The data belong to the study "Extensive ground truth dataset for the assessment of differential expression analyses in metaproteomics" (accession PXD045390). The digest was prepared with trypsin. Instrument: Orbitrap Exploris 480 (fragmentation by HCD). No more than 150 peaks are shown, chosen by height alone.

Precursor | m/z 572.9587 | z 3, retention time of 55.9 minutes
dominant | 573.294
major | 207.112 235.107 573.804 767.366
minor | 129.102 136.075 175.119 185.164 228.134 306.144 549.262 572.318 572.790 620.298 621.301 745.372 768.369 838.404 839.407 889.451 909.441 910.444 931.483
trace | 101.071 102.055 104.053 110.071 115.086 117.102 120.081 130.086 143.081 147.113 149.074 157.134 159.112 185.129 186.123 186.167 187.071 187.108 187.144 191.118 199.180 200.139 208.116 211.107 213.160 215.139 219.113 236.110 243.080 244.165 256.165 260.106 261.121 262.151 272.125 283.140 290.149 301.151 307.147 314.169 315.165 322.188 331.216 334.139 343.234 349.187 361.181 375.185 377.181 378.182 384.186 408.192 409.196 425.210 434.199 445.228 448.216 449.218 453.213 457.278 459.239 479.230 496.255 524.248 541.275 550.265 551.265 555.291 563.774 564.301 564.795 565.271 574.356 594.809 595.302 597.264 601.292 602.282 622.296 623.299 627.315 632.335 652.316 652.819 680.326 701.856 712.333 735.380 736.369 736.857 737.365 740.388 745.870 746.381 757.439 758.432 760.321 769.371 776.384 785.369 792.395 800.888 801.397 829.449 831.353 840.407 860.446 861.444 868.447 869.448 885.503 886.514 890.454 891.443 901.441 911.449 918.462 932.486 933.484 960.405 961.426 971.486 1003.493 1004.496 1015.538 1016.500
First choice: VQSVDGKNPGLGNEFR (prob. 0.99)
Elemental formula: C73H117N23O25
Theoretical neutral mass: 1715.8591 Da
Precursor error: -2.8 ppm
Intensity explained: 13%
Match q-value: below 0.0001
Order taken from the database: V1-Q2, G6-K7, N13-E14
Annotation: 175.119 -> y1, 322.188 -> y2, 565.271 -> y4, 283.140 -> y4(2+), 622.296 -> y5, 735.380 -> y6, 792.395 -> y7, 889.451 -> y8, 445.228 -> y8(2+), 1003.493 -> y9, 594.809 -> y11(2+), 652.316 -> y12(2+), 701.856 -> y13(2+), 745.372 -> y14(2+), 228.134 -> b2, 315.165 -> b3, 434.199 -> y3-NH3, 736.369 -> y14-H2O(2+), 736.857 -> y14-NH3(2+), 800.888 -> y15-NH3(2+), 211.107 -> b2-NH3, 200.139 -> a2, 101.071 -> imm. Q, 102.055 -> imm. E, 120.081 -> imm. F, 623.299 -> y5 M+1, 652.819 -> y12(2+) M+1, 737.365 -> y14-NH3(2+) M+1, 745.870 -> y14(2+) M+1, 801.397 -> y15-NH3(2+) M+1, 890.454 -> y8 M+1, 1004.496 -> y9 M+1
Looks chimeric with: AYAAFATSADR (2+, m/z 572.27): 235.107 -> b2, 306.144 -> b3, 361.181 -> y3, 377.181 -> b4, 448.216 -> y4, 524.248 -> b5, 549.262 -> y5, 620.298 -> y6, 767.366 -> y7, 838.404 -> y8, 909.441 -> y9